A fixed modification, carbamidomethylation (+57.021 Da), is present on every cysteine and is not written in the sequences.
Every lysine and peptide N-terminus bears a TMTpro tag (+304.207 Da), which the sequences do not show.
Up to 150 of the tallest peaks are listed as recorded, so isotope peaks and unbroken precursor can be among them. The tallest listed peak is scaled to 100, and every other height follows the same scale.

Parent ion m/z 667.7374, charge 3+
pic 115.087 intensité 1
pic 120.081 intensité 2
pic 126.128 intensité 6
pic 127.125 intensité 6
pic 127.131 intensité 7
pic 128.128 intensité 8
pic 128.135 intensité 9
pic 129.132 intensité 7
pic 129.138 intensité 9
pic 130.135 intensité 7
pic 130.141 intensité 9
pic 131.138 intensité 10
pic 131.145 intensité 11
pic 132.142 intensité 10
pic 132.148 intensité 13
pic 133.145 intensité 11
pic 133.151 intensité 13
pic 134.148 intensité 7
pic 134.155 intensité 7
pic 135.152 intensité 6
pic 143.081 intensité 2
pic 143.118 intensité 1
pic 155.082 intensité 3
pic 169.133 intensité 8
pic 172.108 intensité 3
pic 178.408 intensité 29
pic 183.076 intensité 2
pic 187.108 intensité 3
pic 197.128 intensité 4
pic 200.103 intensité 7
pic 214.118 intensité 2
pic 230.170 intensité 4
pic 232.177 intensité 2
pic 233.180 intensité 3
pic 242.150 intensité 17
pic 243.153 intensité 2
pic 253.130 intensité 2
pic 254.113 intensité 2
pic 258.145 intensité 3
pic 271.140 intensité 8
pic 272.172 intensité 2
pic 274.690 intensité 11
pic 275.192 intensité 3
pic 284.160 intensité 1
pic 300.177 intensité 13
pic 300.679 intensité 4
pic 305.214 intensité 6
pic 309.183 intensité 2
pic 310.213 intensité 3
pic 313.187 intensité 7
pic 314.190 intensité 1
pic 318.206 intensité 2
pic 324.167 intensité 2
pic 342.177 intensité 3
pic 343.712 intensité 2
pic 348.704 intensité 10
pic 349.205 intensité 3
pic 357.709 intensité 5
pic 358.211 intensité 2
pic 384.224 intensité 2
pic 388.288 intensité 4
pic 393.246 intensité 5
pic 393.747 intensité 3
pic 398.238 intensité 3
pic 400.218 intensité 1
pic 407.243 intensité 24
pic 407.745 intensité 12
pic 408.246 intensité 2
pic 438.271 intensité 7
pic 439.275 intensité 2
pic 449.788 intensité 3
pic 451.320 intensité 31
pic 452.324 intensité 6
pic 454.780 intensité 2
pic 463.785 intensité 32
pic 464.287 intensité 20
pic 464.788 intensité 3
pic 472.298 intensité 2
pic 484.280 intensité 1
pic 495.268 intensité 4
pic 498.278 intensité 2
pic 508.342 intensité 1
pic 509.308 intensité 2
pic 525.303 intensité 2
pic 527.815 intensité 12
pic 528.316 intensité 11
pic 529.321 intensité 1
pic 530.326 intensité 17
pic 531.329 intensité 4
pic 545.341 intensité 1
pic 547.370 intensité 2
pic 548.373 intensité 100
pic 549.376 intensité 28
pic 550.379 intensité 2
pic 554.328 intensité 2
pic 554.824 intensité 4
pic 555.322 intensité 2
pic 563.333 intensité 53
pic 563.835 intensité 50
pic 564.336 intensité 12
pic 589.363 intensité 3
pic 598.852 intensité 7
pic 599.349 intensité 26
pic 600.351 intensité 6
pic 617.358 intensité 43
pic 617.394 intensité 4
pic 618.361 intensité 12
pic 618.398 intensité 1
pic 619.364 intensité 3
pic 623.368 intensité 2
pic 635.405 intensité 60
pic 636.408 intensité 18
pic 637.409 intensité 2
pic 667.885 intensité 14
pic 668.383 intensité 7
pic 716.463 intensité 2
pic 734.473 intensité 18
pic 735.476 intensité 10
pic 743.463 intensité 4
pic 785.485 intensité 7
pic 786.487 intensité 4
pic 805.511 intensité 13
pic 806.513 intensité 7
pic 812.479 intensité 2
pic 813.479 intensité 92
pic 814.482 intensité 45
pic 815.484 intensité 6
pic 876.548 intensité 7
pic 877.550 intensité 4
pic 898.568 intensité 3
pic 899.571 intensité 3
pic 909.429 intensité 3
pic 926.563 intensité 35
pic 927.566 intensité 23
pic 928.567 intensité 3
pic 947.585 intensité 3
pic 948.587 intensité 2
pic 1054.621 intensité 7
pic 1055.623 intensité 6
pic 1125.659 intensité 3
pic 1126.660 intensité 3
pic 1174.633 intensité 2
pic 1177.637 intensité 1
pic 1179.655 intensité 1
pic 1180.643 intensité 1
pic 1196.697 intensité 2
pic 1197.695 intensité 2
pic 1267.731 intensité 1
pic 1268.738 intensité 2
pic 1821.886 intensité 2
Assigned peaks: 451.320 = y1 +K | 548.373 = y2 +P | 274.690 = y2^2 | 635.405 = y3 +S | 318.206 = y3^2 | 734.473 = y4 +V | 805.511 = y5 +A | 876.548 = y6 +A | 947.585 = y7 +A | 530.326 = b2 +PQ | 617.358 = b3 +S | 813.479 = b5 +PV | 926.563 = b6 +I | 1054.621 = b7 +Q | 1125.659 = b8 +A | 1196.697 = b9 +A | 1267.731 = b10 +A | 617.394 = y3-18 | 716.463 = y4-18 | 599.349 = b3-18 | 589.363 = a3 | 785.485 = a5 | 898.568 = a6 | 115.087 = internal AA-28 | 143.081 = internal AA | 169.133 = internal PV-28 | 172.108 = internal QA-28 | 187.108 = internal VS | 197.128 = internal PV | 200.103 = internal QA | 214.118 = internal AAA | 242.150 = internal IQ | 258.145 = internal AVS | 271.140 = internal QAA | 284.160 = internal SPV | 310.213 = internal PVI | 313.187 = internal IQA | 342.177 = internal QAAA | 384.224 = internal IQAA | 438.271 = internal PVIQ | 509.308 = internal PVIQA | 305.214 = whole tag | 126.128 = tag reporter | 127.125 = tag reporter | 127.131 = tag reporter | 128.128 = tag reporter | 128.135 = tag reporter | 129.132 = tag reporter | 129.138 = tag reporter | 130.135 = tag reporter | 130.141 = tag reporter | 131.138 = tag reporter | 131.145 = tag reporter | 132.142 = tag reporter | 132.148 = tag reporter | 133.145 = tag reporter | 133.151 = tag reporter | 134.148 = tag reporter | 134.155 = tag reporter | 135.152 = tag reporter | 243.153 = internal IQ iso1 | 275.192 = y2^2 iso1 | 314.190 = internal IQA iso1 | 439.275 = internal PVIQ iso1 | 452.324 = y1 iso1 | 531.329 = b2 iso1 | 549.376 = y2 iso1 | 550.379 = y2 iso2 | 600.351 = b3-18 iso1 | 618.361 = b3 iso1 | 618.398 = y3-18 iso1 | 619.364 = b3 iso2 | 636.408 = y3 iso1 | 637.409 = y3 iso2 | 735.476 = y4 iso1 | 786.487 = a5 iso1 | 806.513 = y5 iso1 | 814.482 = b5 iso1 | 815.484 = b5 iso2 | 877.550 = y6 iso1 | 899.571 = a6 iso1 | 927.566 = b6 iso1 | 928.567 = b6 iso2 | 948.587 = y7 iso1 | 1055.623 = b7 iso1 | 1126.660 = b8 iso1 | 1197.695 = b9 iso1 | 1268.738 = b10 iso1
Leading candidate: PQSPVIQAAAVSPK - confident, 99%
Formula: C78[13C]14H155N19[15N]4O25
Calculated mass: 2000.1916 Da
Intensity explained: 69%
Bonds covered: 11 of 13
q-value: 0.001
Order not fixed by the main ion series: P1-Q2, P4-V5

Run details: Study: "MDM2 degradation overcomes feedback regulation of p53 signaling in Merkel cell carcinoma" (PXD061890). Sample species: Homo sapiens. The digestion used trypsin. The peptide ions were fragmented by HCD; the mass spectrometer was Orbitrap Fusion Lumos.